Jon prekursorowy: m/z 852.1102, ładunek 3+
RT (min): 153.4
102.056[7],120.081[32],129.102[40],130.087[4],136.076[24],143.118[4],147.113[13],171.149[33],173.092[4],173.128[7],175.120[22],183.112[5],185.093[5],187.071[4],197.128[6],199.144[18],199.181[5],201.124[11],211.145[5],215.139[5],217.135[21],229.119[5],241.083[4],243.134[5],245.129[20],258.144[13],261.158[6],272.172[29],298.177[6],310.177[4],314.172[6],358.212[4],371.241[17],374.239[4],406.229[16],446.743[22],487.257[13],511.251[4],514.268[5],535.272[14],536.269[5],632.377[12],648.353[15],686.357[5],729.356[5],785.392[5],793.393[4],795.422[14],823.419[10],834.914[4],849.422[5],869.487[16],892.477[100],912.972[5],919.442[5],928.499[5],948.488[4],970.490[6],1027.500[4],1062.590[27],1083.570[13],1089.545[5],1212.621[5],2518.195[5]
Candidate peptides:
* VVDNTTAKEFADSLGIPFLETSAK at M+1: 90%
PTMs: none | Elemental formula: C114H181N27O39 | Neutral mass: 2553.309 Da (M+1 peak) | Order not shown by the fragments: N4-L14, G15-I16, T21-A23
Peak identities:
ion	m/z
y(1)	147.113
y(4)	406.229
y(5)	535.272
y(6)	648.353
y(7)	795.422
y(8)	892.477
y(8) 2+	446.743
y(10)	1062.590
b(2)	199.144
b(3)	314.172
y(1)-H2O	129.102
y(1)-NH3	130.087
y(2)-NH3	201.124
b(5)-H2O	511.251
a(2)	171.149
int. TA	173.092
int. AD	187.071
int. IP	211.145
int. LE-CO	215.139
int. PF-CO	217.135
int. LE	243.134
int. PF	245.129
int. KE	258.144
int. FL	261.158
int. IPF	358.212
int. PFLE	487.257
imm E	102.056
imm F	120.081

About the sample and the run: Source species: Homo sapiens. Experimental condition: material: purified centrosomes; extract: centrosome fraction; method: nanoLC-MS/MS, Q Exactive. Protein digestion was performed with trypsin. Peptide fragmentation: HCD.